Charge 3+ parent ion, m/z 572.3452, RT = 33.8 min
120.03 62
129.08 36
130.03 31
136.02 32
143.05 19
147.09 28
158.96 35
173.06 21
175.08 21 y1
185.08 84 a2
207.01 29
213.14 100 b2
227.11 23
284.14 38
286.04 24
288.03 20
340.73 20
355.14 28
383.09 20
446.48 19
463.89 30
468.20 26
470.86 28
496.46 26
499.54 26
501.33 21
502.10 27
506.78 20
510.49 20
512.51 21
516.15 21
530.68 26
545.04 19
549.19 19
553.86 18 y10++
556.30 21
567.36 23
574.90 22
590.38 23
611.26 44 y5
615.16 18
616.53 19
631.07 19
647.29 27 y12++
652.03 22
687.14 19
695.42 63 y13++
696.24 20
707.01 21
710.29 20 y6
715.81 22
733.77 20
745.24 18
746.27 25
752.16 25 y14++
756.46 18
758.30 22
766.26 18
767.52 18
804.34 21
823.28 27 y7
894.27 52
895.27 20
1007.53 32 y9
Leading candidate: VLLPDAVLAIVHVEAR
Posterior probability: 99%
Monoisotopic mass: 1714.0141 Da
Error: -0.2 ppm
Backbone bonds with an ion: 9 of 15
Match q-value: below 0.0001
Source protein: JNK-interacting protein 3 (syd, Q9GQF1)
Location: 943-958
Species: Drosophila melanogaster

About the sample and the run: The study's record names Drosophila melanogaster and Homo sapiens. Proteins were subjected to digestion with trypsin. Instrument = Orbitrap Fusion. Fragment masses are of low resolution, good to about 0.5 m/z.